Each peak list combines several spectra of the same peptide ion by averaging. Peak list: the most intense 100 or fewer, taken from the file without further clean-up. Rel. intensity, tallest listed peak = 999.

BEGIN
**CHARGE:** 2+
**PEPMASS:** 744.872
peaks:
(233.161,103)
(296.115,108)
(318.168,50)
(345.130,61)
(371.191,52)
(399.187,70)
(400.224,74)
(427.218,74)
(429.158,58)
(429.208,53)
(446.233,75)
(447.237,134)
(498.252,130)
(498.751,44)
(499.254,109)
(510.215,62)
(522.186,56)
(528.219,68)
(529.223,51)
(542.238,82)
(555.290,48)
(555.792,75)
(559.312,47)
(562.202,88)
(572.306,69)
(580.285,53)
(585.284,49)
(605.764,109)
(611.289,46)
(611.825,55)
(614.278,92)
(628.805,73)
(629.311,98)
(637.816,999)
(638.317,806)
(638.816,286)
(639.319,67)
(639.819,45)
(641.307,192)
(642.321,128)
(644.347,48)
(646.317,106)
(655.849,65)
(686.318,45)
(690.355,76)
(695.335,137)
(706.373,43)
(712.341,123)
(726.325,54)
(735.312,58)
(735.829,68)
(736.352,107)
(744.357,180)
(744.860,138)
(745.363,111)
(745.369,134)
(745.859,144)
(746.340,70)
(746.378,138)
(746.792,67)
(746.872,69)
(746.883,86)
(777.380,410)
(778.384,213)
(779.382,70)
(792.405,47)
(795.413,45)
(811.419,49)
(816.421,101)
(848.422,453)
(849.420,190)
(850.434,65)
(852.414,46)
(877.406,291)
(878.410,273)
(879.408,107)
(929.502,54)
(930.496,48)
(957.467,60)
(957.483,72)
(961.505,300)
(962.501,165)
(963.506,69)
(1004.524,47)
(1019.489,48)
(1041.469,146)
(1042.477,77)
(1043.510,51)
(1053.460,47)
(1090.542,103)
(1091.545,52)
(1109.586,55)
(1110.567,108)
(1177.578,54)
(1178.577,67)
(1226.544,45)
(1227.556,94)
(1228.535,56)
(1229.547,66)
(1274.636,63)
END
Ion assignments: {"318.168": "y3 +GNK", "446.233": "y4 +Q", "559.312": "y5 +L", "690.355": "y6 +M", "777.380": "y7 +S", "848.422": "y8 +A", "961.505": "y9 +L", "1090.542": "y10 +E", "1177.578": "y11 +S", "1274.636": "y12 +P", "637.816": "y12++", "695.335": "y13++ +D", "399.187": "b4", "528.219": "b5 +E", "641.307": "b6 +L", "712.341": "b7 +A", "1043.510": "b10 +SML", "429.208": "y4-NH3", "580.285": "y11-H2O++", "628.805": "y12-H2O++", "629.311": "y12-NH3++", "686.318": "y13-H2O++", "510.215": "b5-H2O", "371.191": "a4", "736.352": "precursor-NH3++", "744.860": "precursor++", "427.218": "internal-PSEL", "429.158": "internal-DPSE", "498.252": "internal-PSELA", "585.284": "internal-PSELAS", "638.317": "y12++ iso1", "638.816": "y12++ iso2", "639.319": "y12++ iso3", "745.363": "precursor++ iso1", "745.369": "precursor++ iso1", "745.859": "precursor++ iso2", "778.384": "y7 iso1", "779.382": "y7 iso2", "849.420": "y8 iso1", "850.434": "y8 iso2", "962.501": "y9 iso1", "963.506": "y9 iso2", "1091.545": "y10 iso1", "1178.577": "y11 iso1"}
Putative peptide: VDPSELASMLQGNK
Confidence: almost certain, 99%
Mods: none
Formula: C62H105N17O23S
Share of listed intensity explained: 59%
Backbone bonds with an ion: 11 of 13

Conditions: Species: Zea mays. MS2 fragmentation method: CID.